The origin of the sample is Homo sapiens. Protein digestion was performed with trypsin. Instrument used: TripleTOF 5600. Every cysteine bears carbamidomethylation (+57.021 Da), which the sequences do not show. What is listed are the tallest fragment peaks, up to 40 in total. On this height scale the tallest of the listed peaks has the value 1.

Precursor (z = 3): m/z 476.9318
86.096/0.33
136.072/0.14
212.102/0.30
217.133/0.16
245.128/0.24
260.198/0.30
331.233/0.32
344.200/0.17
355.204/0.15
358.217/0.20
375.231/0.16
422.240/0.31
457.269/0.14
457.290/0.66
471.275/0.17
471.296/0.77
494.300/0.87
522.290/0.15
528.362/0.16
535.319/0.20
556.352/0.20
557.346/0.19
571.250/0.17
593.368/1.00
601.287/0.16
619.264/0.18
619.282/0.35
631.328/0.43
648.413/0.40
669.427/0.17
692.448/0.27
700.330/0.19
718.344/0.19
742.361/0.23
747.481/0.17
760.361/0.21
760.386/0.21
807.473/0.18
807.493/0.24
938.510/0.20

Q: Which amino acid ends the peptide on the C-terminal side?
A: K (lysine).

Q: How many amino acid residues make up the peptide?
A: It has 12 residues.

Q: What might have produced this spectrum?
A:
1) VPFLVLECPNLK (confidence 99%)

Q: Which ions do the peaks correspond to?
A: imm L/I 86.10, y2 260.20, b3 344.20, internal PFL 358.22, b4 457.29, y4 471.30, b5 556.35, y5 631.33, b6 669.43, y6-18 742.36, y6 760.36

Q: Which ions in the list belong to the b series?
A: b3, b4, b5 and b6.

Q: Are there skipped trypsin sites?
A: No missed sites.

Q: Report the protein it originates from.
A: Oligosaccharyltransferase complex subunit OSTC (OSTC, Q9NRP0), residues 7 to 18.